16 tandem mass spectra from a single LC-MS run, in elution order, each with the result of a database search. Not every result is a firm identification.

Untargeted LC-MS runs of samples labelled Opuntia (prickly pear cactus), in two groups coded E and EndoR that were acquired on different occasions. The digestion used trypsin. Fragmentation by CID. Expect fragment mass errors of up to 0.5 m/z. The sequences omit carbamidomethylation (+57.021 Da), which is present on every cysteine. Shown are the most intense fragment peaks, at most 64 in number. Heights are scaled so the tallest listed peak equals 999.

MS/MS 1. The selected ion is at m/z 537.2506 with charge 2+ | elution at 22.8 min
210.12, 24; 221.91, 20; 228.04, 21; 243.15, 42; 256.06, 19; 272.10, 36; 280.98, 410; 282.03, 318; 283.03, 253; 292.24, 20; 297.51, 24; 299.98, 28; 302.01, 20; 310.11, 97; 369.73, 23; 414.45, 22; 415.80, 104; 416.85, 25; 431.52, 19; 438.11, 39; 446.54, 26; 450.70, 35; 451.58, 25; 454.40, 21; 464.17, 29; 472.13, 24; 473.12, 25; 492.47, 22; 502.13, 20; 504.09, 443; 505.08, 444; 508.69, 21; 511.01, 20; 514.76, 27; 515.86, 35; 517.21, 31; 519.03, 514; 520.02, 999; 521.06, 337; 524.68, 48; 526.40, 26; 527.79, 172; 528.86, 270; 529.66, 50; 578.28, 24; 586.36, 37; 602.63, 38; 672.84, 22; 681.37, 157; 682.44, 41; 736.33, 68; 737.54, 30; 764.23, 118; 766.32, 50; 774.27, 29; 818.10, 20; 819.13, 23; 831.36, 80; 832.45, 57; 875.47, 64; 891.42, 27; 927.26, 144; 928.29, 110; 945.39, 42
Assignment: no peptide assigned

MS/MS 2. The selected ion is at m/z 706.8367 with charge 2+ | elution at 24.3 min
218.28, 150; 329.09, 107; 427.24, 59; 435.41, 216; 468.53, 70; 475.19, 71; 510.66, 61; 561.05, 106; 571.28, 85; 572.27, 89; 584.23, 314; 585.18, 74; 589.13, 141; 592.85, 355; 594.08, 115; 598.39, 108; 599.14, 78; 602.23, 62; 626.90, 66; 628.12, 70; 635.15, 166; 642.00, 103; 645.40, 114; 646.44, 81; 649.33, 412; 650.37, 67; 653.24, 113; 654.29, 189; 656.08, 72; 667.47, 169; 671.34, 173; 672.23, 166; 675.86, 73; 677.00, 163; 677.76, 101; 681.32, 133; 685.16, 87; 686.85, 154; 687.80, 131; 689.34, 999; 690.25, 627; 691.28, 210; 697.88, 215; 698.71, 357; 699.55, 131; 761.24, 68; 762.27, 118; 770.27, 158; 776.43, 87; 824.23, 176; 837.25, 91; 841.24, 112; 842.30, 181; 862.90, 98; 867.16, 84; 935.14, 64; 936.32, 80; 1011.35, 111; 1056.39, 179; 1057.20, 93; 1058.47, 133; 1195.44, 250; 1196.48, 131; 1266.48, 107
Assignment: DLQSQHDELEAK (confidence 70%); alternatively DIQSQHDELEAK (confidence 20%)
The sequence fits with Ile and with Leu.
Fragment annotation (top candidate):
- y7, 841.24
- y9 +SQ, 1056.39
- y10(2+) +Q, 592.85
- y11(2+) +L, 649.33
- b5, 572.27
- b7 +HD, 824.23
- b10 +ELE, 1195.44
- b10(2+), 598.39
- b11 +A, 1266.48
- y5-18, 571.28
- b4-17, 427.24
- b8-18, 935.14
- b8-17, 936.32
- a3 or y3-18, 329.09
- p-18(2+), 697.88
- p-17(2+), 698.71
- y9 13C, 1057.20
- b10 13C, 1196.48

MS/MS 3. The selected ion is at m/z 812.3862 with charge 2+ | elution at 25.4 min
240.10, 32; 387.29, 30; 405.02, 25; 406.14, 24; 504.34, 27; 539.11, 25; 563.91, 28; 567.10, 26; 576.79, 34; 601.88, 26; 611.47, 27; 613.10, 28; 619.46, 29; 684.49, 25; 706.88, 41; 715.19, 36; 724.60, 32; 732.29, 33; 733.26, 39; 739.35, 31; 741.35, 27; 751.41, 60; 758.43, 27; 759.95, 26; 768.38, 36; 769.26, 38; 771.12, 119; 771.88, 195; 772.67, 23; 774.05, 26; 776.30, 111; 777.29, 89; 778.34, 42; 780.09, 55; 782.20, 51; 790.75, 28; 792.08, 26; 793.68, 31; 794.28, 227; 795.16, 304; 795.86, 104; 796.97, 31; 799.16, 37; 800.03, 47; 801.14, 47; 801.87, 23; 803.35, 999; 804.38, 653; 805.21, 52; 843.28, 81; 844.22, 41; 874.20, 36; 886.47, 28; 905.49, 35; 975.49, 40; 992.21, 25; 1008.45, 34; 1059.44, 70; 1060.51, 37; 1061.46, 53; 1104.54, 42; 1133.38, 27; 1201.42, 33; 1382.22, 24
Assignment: unknown

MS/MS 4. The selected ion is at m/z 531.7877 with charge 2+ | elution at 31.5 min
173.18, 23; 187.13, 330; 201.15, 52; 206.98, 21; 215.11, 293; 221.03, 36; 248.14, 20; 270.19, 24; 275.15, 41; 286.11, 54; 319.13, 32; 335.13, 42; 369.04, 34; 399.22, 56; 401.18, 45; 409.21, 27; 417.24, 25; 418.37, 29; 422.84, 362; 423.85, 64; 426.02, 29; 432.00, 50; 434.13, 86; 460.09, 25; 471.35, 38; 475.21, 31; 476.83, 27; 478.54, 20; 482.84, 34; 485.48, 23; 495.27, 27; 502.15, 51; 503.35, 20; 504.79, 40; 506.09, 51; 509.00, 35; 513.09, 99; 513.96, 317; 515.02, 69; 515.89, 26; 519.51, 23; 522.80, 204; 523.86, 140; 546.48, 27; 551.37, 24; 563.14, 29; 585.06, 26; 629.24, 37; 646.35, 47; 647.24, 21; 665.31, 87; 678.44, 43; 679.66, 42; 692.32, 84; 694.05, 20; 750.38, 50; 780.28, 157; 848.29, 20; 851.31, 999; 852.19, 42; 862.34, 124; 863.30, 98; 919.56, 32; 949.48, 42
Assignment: LSSELVDATK (confidence 85%)
Fragment annotation:
- y2 +TK, 248.14
- y3 +A, 319.13
- y4 +D, 434.13
- y6 +LV, 646.35
- y8 +SE, 862.34
- y9 +S, 949.48
- b2 +LS, 201.15
- y8-18(2+), 422.84
- b3-18, 270.19
- b4-18, 399.22
- a2, 173.18
- p-18(2+), 522.80
- y6 13C, 647.24

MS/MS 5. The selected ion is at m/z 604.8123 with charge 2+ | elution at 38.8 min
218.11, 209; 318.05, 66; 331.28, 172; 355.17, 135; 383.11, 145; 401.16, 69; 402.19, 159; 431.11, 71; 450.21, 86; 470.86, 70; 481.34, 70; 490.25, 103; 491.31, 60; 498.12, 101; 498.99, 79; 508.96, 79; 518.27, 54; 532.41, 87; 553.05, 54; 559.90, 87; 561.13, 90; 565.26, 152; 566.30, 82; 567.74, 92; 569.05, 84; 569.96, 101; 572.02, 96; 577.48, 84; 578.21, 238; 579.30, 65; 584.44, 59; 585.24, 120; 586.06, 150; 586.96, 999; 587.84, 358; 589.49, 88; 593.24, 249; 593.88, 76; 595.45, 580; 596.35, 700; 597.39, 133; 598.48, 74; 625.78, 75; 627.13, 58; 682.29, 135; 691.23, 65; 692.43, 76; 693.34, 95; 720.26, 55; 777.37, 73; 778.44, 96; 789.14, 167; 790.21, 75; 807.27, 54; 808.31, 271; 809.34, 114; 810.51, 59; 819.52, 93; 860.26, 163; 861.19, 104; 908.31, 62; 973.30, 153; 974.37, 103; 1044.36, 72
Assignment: ETGLDQYAIAK (confidence 98%)
Fragment annotation:
- y2 +AK, 218.11
- y3 +I, 331.28
- y4 +A, 402.19
- y5 +Y, 565.26
- y6 +Q, 693.34
- y7 +D, 808.31
- b4, 401.16
- b7 +DQY, 807.27
- b4-18, 383.11
- b5-18, 498.12
- b6-17, 627.13
- b8-18, 860.26
- b10-18, 1044.36
- p-18(2+), 595.45
- y7 13C, 809.34
- b8-18 13C, 861.19

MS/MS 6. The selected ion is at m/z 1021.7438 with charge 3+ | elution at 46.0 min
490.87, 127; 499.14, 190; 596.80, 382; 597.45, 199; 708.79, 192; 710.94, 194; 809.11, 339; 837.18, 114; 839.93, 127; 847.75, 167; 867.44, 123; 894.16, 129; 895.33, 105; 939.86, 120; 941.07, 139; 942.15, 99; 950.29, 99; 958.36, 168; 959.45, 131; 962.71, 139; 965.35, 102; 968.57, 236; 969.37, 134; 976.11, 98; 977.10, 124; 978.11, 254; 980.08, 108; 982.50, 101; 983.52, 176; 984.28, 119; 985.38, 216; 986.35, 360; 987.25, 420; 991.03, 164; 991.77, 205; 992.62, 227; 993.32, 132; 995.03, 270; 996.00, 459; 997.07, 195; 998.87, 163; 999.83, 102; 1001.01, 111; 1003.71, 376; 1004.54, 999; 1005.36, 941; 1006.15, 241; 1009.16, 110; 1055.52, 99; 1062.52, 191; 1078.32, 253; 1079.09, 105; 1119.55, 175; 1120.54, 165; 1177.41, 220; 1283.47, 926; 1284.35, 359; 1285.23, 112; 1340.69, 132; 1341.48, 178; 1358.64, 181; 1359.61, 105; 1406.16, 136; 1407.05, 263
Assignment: unknown

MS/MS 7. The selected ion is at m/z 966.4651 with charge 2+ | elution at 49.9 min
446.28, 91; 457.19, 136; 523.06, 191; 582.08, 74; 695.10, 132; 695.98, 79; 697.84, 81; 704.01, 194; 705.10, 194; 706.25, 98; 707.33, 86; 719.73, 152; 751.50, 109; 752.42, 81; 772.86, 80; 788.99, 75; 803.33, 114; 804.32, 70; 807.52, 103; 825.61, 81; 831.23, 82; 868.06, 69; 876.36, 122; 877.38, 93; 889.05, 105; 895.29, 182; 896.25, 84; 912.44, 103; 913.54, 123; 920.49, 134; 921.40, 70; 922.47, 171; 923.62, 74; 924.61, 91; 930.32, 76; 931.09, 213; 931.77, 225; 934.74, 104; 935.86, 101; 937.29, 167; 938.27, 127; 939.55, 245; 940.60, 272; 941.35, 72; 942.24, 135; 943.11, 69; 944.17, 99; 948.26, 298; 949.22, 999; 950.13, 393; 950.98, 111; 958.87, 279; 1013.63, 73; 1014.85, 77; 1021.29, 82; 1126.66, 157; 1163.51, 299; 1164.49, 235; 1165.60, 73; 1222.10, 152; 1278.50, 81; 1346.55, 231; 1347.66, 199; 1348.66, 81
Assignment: (pyro)-QSVIDQDPEGKYEALEK (confidence 60%)
Fragment annotation:
- y11, 1278.50
- y12(2+) +Q, 704.01
- y8-17, 920.49
- y10 or b11-17, 1163.51
- y8-17 13C, 921.40

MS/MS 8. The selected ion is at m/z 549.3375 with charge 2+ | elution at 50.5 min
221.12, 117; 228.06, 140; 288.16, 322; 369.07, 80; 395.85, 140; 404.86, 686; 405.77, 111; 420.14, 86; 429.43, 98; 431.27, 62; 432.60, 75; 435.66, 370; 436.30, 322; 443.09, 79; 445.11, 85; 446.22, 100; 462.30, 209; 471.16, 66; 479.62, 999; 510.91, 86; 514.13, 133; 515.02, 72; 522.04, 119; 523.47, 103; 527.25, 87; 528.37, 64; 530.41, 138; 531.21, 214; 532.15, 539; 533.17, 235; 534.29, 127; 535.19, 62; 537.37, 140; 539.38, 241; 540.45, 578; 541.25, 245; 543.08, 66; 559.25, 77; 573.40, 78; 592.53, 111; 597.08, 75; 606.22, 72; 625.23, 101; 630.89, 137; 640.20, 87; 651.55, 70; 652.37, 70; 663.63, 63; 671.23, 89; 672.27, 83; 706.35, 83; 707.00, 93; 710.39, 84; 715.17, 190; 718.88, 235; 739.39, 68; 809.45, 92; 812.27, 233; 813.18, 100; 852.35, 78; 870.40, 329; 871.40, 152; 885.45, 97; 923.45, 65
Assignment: LNPTLISAIR (confidence 65%); alternatively LNPTLIASIR (confidence 20%)
More than one sequence is compatible with the scan.
Fragment annotation (top candidate):
- y2 +IR, 288.16
- y4 +SA, 446.22
- y5 +I, 559.25
- y8 +PTL, 870.40
- y8(2+), 435.66
- b2 +LN, 228.06
- b5 +PTL, 539.38
- b6 +I, 652.37
- b7 +S, 739.39
- b9 +AI, 923.45
- y8-18, 852.35
- p-18(2+), 540.45
- y8 13C, 871.40

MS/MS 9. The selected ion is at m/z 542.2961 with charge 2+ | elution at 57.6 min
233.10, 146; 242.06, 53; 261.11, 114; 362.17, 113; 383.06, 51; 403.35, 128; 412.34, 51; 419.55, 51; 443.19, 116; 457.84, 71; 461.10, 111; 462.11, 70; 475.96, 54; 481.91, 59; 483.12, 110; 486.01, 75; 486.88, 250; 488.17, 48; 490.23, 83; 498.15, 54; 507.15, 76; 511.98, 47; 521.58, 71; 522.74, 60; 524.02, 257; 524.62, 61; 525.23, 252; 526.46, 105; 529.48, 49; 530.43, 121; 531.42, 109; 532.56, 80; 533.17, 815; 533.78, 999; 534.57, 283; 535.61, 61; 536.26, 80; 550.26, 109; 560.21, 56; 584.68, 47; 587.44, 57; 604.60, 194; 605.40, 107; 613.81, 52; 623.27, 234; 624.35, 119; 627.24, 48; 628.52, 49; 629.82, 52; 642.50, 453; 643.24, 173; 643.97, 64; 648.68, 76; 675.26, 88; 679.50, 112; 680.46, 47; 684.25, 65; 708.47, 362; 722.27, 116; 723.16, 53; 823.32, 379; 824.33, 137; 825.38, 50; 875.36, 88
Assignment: LFTVVDSFR (confidence 85%)
Fragment annotation:
- y4, 524.02
- y5 +V, 623.27
- y6 +V, 722.27
- y7 +T, 823.32
- b2 +LF, 261.11
- b3 +T, 362.17
- b4 +V, 461.10
- b5 +V, 560.21
- b6 +D, 675.26
- y4-17, 507.15
- b4-18, 443.19
- a2, 233.10
- p-18(2+), 533.17
- y5 13C, 624.35
- y6 13C, 723.16
- y7 13C, 824.33

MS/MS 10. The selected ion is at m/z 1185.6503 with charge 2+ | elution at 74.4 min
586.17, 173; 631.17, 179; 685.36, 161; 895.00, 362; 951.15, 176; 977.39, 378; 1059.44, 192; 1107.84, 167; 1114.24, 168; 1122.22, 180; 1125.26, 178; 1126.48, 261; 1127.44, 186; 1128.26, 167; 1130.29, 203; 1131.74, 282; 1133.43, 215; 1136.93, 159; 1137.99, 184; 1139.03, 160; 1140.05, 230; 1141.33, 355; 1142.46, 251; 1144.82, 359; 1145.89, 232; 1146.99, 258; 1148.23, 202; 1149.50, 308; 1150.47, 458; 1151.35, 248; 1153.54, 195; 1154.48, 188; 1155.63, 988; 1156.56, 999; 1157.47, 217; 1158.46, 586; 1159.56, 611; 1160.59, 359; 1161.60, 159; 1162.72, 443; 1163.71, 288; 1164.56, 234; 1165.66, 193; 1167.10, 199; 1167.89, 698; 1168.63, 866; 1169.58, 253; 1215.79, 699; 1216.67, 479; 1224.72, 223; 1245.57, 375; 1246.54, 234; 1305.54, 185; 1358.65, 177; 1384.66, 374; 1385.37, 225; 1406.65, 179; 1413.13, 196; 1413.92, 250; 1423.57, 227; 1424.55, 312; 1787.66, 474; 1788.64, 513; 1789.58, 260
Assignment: GVSLLLPTDVVIADKFAPDANSK (confidence 50%)
Fragment annotation:
- y6, 631.17
- y9 +KFA, 977.39
- y17, 1787.66
- y18(2+) +L, 951.15
- y21(2+) +SLL, 1107.84
- y13-17, 1358.65
- y17 13C, 1788.64

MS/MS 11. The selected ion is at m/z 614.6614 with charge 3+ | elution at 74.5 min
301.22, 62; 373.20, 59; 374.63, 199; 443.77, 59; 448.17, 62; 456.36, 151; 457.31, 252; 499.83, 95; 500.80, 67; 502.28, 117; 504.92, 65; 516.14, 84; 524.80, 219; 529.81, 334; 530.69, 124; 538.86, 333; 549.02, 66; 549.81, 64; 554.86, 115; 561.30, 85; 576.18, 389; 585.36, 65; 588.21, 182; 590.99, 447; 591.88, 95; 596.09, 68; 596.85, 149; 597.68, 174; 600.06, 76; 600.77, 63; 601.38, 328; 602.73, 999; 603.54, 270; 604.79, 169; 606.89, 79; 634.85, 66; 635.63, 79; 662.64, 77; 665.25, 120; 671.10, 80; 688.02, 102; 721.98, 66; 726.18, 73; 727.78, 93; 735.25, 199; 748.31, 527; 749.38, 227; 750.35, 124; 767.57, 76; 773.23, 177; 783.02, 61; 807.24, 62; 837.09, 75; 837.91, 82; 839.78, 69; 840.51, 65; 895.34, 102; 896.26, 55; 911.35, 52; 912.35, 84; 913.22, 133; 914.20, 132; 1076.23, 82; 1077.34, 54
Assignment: EPLKFDNSYFVELLK (confidence 90%)
Fragment annotation:
- y3 +LLK, 373.20
- y4 +E, 502.28
- y5 +V, 601.38
- y5(2+), 301.22
- y6 +F, 748.31
- y7 +Y, 911.35
- y7(2+), 456.36
- y8(2+) +S, 499.83
- y11(2+) +FDN, 688.02
- b11(2+), 671.10
- b12(2+) +E, 735.25
- b8-18(2+), 457.31
- b9-18(2+), 538.86
- y6 13C, 749.38

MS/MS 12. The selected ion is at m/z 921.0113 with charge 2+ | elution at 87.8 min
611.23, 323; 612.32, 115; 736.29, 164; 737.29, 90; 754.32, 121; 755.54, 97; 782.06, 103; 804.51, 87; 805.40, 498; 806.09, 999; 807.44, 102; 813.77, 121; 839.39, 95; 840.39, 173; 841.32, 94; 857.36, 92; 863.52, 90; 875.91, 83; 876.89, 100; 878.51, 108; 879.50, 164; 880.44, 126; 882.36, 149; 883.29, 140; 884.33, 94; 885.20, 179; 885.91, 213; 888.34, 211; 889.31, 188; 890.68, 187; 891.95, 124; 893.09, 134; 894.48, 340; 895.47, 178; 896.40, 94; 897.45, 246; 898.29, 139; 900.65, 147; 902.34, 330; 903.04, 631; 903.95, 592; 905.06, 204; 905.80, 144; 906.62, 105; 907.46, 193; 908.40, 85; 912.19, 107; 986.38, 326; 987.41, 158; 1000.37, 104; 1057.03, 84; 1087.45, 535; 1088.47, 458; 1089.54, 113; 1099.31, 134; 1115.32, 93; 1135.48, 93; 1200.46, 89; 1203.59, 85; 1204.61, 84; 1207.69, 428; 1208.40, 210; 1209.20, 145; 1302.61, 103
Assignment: no confident match

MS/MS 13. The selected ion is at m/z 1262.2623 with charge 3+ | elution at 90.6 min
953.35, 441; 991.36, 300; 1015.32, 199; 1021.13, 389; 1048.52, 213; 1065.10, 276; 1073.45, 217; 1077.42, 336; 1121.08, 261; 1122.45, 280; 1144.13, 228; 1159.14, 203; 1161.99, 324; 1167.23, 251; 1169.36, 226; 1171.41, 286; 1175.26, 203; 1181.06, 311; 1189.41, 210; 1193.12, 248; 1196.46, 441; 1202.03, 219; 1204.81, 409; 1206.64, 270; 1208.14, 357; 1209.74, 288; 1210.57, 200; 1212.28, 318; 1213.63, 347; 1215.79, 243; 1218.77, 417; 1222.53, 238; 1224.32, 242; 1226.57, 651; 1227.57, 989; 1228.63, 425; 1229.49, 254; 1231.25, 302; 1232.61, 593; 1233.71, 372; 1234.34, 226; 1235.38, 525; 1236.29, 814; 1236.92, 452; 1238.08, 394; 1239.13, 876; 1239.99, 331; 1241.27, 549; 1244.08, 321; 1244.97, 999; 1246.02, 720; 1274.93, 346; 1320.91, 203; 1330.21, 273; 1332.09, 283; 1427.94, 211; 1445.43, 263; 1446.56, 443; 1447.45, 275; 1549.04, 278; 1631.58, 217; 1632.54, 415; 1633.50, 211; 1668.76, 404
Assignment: LGYQCPDHVNPAEFLADLISVDYSSSDTIQSSQK (confidence 60%)
Fragment annotation:
- y13, 1445.43
- y15 +SV, 1631.58
- b18(2+), 1021.13
- b19(2+) +I, 1077.42
- b20(2+) +S, 1121.08
- b30(2+), 1668.76

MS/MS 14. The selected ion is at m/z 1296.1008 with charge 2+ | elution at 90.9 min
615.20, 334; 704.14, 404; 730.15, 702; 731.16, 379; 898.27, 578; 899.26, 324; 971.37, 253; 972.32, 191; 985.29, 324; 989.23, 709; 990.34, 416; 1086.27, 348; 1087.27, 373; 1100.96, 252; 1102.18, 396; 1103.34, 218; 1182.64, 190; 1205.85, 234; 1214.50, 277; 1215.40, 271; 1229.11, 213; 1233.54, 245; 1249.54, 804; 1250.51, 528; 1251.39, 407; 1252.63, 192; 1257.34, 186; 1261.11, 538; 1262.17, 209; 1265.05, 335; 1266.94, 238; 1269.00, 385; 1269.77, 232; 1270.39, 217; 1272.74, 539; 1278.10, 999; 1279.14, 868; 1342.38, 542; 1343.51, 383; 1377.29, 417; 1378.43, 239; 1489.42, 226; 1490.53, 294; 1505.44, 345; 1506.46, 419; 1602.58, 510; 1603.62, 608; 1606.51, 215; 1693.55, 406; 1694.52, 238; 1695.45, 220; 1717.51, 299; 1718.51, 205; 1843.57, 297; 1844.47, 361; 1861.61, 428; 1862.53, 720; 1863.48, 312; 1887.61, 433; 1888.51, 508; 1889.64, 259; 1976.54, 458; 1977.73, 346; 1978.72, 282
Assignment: no confident match

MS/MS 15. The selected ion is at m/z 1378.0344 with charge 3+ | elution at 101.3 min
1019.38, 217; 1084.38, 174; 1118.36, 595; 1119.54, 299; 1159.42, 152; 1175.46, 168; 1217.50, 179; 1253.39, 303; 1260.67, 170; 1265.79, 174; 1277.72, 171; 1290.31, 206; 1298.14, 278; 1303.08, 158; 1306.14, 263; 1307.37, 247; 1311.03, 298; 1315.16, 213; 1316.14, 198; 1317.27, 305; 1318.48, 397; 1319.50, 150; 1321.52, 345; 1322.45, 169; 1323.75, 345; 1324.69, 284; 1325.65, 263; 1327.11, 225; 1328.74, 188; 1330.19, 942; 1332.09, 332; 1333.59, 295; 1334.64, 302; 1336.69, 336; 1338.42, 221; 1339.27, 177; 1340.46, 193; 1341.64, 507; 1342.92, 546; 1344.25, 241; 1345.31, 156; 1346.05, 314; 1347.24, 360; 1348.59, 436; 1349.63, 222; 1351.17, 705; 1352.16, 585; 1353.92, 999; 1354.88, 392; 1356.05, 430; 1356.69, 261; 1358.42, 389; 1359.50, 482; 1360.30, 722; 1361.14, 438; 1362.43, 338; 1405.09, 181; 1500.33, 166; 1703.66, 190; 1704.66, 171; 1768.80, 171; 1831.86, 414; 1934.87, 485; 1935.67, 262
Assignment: no peptide assigned

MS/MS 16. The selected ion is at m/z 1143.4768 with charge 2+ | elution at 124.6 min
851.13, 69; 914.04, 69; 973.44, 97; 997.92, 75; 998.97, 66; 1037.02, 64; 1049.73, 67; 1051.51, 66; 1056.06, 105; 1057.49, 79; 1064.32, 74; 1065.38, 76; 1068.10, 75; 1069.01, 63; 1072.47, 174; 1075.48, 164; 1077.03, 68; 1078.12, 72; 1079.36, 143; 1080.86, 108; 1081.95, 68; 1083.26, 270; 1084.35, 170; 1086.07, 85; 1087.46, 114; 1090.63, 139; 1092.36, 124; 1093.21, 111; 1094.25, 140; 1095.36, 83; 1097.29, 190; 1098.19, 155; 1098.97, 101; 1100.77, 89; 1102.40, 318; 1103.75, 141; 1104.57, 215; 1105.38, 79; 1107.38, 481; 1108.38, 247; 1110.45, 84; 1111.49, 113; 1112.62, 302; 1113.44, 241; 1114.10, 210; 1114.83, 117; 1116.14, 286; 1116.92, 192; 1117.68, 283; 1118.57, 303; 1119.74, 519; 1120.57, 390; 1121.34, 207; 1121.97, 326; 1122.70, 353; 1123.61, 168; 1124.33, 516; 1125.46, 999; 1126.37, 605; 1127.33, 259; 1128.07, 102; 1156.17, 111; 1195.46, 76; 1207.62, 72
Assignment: unassigned